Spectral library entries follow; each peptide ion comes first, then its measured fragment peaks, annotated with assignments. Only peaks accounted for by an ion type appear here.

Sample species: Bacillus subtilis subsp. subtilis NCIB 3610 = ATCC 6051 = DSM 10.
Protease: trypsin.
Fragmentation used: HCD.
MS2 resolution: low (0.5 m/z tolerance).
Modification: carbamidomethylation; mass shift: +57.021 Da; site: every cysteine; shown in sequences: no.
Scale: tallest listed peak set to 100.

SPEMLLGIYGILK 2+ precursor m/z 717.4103
MZ 242.18, intensity 24, annotation y(2)-H2O | MZ 260.22, intensity 29, annotation y(2) | MZ 296.17, intensity 27, annotation b(3)-H2O | MZ 314.18, intensity 88, annotation b(3) | MZ 430.32, intensity 29, annotation y(4)
MZ 445.08, intensity 44, annotation b(4) | MZ 558.18, intensity 42, annotation b(5) | MZ 593.24, intensity 33, annotation y(5) | MZ 763.37, intensity 100, annotation y(7) | MZ 764.45, intensity 24, annotation y(7) iso1
MZ 876.54, intensity 100, annotation y(8) | MZ 877.49, intensity 29, annotation y(8) iso1 | MZ 989.56, intensity 47, annotation y(9) | MZ 1120.62, intensity 29, annotation y(10)
Confidence in the match: secure

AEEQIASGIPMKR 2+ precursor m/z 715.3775
MZ 201.08, intensity 28, annotation b(2) | MZ 286.17, intensity 5, annotation y(2)-NH3 | MZ 313.08, intensity 4, annotation b(3)-NH3 | MZ 330.17, intensity 18, annotation b(3) | MZ 440.21, intensity 5, annotation b(4)-H2O
MZ 458.15, intensity 20, annotation b(4) | MZ 514.22, intensity 16, annotation y(4)-NH3 | MZ 531.21, intensity 54, annotation y(4) | MZ 532.22, intensity 8, annotation y(4) iso1 | MZ 542.05, intensity 10, annotation y(10)-H2O++
MZ 551.03, intensity 4, annotation y(10)++ | MZ 571.24, intensity 8, annotation b(5) | MZ 644.27, intensity 6, annotation y(5) | MZ 701.47, intensity 33, annotation y(6) | MZ 788.35, intensity 50, annotation y(7)
MZ 789.40, intensity 11, annotation y(7) iso1 | MZ 841.37, intensity 4, annotation y(8)-H2O | MZ 859.44, intensity 100, annotation y(8) | MZ 860.54, intensity 23, annotation y(8) iso1 | MZ 972.53, intensity 38, annotation y(9)
MZ 973.53, intensity 11, annotation y(9) iso1 | MZ 1100.49, intensity 7, annotation y(10) | MZ 1101.60, intensity 4, annotation y(10) iso1
Confidence in the match: secure

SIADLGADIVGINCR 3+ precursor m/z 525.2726
MZ 201.13, intensity 11, annotation b(2) | MZ 244.16, intensity 3, annotation a(3) | MZ 318.14, intensity 3, annotation y(2)-NH3 | MZ 335.18, intensity 3, annotation y(2) | MZ 369.19, intensity 5, annotation b(4)-H2O
MZ 387.15, intensity 8, annotation b(4) | MZ 432.20, intensity 5, annotation y(3)-NH3 | MZ 449.18, intensity 23, annotation y(3) | MZ 450.24, intensity 3, annotation y(3) iso1 | MZ 472.13, intensity 8, annotation a(5)
MZ 482.23, intensity 5, annotation b(5)-H2O | MZ 500.21, intensity 6, annotation b(5) | MZ 539.23, intensity 5, annotation b(6)-H2O | MZ 557.24, intensity 5, annotation b(6) | MZ 562.18, intensity 14, annotation y(4)
MZ 602.21, intensity 4, annotation y(5)-NH3 | MZ 610.22, intensity 3, annotation b(7)-H2O | MZ 619.20, intensity 100, annotation y(5) | MZ 620.18, intensity 30, annotation y(5) iso1 | MZ 628.25, intensity 5, annotation b(7)
MZ 718.32, intensity 35, annotation y(6) | MZ 719.29, intensity 9, annotation y(6) iso1 | MZ 725.28, intensity 5, annotation b(8)-H2O | MZ 743.29, intensity 21, annotation b(8) | MZ 744.31, intensity 6, annotation b(8) iso1
MZ 831.33, intensity 4, annotation y(7) | MZ 838.36, intensity 3, annotation b(9)-H2O | MZ 856.37, intensity 5, annotation b(9) | MZ 946.41, intensity 4, annotation y(8) | MZ 1074.44, intensity 3, annotation y(10)
Confidence in the match: secure